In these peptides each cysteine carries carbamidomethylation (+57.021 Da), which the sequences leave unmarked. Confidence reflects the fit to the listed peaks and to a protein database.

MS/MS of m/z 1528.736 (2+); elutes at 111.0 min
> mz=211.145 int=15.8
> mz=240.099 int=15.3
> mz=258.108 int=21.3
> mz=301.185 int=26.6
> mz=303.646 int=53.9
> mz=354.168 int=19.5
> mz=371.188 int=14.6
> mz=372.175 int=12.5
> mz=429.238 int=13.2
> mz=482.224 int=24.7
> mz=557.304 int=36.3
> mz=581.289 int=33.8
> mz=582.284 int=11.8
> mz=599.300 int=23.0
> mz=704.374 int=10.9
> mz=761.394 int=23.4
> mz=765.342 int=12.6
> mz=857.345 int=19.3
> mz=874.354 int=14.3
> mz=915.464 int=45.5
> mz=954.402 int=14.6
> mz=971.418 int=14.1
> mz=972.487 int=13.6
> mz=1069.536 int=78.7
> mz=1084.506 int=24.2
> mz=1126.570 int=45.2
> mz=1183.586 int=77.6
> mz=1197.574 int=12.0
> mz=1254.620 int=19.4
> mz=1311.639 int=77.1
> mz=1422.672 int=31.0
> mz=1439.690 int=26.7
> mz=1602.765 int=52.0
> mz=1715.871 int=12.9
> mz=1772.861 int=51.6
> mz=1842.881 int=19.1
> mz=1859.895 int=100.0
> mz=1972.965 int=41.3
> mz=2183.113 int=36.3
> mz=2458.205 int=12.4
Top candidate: ELEQVCN(deam)PIISGLYQGAGGPGPGGFGAQGPK
Confidence: almost certain, 99%
Modified residues: deamidation on N7
Formula: C134H206N36O44S
Calculated monoisotopic mass: 3055.4709 Da
Explained intensity: 94%
Protein: Heat shock 70 kDa protein 1A (HSPA1A, P0DMV8)
Position in protein: 598-628
Protein's organism: Homo sapiens
Observed mass: 3055.457 Da
Stretches of unproven order: E1-E3, Q4-V5, C6-N7, P22-G23, G26-A27, G29-K31
What each peak is: 211.145 = internal PI; 240.099 = internal EQ-H2O; 258.108 = internal EQ; 301.185 = y3; 354.168 = b3-H2O; 371.188 = internal LEQ; 372.175 = b3; 429.238 = y4; 482.224 = b4-H2O; 557.304 = y6; 581.289 = b5-H2O; 582.284 = b5-NH3; 599.300 = b5; 704.374 = y7; 761.394 = y8; 857.345 = b7-NH3; 874.354 = b7; 915.464 = y10; 954.402 = b8-NH3; 971.418 = b8; 972.487 = y11; 1069.536 = y12; 1084.506 = b9; 1126.570 = y13; 1183.586 = y14; 1197.574 = b10; 1254.620 = y15; 1311.639 = y16; 1422.672 = y17-NH3; 1439.690 = y17; 1602.765 = y18; 1715.871 = y19; 1772.861 = y20; 1842.881 = y21-NH3; 1859.895 = y21; 1972.965 = y22; 2183.113 = y24; 2458.205 = y26

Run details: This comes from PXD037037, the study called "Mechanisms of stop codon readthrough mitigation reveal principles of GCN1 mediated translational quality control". The study's record names Caenorhabditis elegans and Homo sapiens. The enzyme used for digestion was trypsin. Spectra from Q Exactive HF, fragmentation method HCD.